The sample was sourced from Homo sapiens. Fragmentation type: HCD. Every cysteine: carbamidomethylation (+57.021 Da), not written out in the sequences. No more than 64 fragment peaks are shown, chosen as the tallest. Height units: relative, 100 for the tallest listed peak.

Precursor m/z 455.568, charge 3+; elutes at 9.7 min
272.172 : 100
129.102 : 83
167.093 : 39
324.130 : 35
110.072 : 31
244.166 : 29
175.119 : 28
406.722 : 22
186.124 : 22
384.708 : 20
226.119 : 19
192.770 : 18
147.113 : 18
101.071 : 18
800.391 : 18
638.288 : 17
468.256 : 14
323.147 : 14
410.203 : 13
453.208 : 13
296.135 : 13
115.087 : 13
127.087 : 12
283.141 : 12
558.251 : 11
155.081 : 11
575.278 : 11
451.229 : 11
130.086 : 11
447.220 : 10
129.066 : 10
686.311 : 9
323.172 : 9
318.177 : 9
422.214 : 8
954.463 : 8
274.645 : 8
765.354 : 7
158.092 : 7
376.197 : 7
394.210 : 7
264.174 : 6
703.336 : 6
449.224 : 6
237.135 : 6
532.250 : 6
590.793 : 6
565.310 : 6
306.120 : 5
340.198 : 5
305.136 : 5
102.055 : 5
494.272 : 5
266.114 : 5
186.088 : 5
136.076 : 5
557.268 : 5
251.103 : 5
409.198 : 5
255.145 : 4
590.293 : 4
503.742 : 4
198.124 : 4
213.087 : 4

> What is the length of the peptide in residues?
Residue count: 13.

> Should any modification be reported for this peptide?
No, none to report.

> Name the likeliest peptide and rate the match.
1. GKPQGPPQQEGNK (confidence 0.99)

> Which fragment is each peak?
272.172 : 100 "none"
129.102 : 83 "y1-H2O+"
167.093 : 39 "none"
324.130 : 35 "none"
110.072 : 31 "none"
244.166 : 29 "none"
175.119 : 28 "none"
406.722 : 22 "none"
186.124 : 22 "b2+"
384.708 : 20 "none"
226.119 : 19 "b5-NH3++"
192.770 : 18 "none"
147.113 : 18 "y1+"
101.071 : 18 "immonium Q"
800.391 : 18 "y7+"
638.288 : 17 "none"
468.256 : 14 "b5+"
323.147 : 14 "none"
410.203 : 13 "none"
453.208 : 13 "none"
296.135 : 13 "none"
115.087 : 13 "none"
127.087 : 12 "none"
283.141 : 12 "internal PQG"
558.251 : 11 "y5-NH3+"
155.081 : 11 "none"
575.278 : 11 "y5+"
451.229 : 11 "b5-NH3+"
130.086 : 11 "y1-NH3+"
447.220 : 10 "y4+"
129.066 : 10 "none"
686.311 : 9 "y6-NH3+"
323.172 : 9 "b7-NH3++"
318.177 : 9 "y3+"
422.214 : 8 "none"
954.463 : 8 "y9+"
274.645 : 8 "b6-NH3++"
765.354 : 7 "none"
158.092 : 7 "none"
376.197 : 7 "none"
394.210 : 7 "b4-NH3+"
264.174 : 6 "none"
703.336 : 6 "y6+"
449.224 : 6 "y8++"
237.135 : 6 "none"
532.250 : 6 "none"
590.793 : 6 "y11++ isotope"
565.310 : 6 "b6+"
306.120 : 5 "none"
340.198 : 5 "none"
305.136 : 5 "none"
102.055 : 5 "immonium E"
494.272 : 5 "none"
266.114 : 5 "none"
186.088 : 5 "none"
136.076 : 5 "none"
557.268 : 5 "y5-H2O+"
251.103 : 5 "none"
409.198 : 5 "none"
255.145 : 4 "none"
590.293 : 4 "y11++"
503.742 : 4 "none"
198.124 : 4 "none"
213.087 : 4 "none"

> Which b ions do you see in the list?
b2, b5 and b6.

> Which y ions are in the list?
y1, y3, y4, y5, y6, y7, y8, y9 and y11.

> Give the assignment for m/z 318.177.
m/z 318.177, ion y3+, the last 3 residues (GNK), charge 1+.

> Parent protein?
Basic salivary proline-rich protein 4 (PRB4, P10163), residues 244 to 256.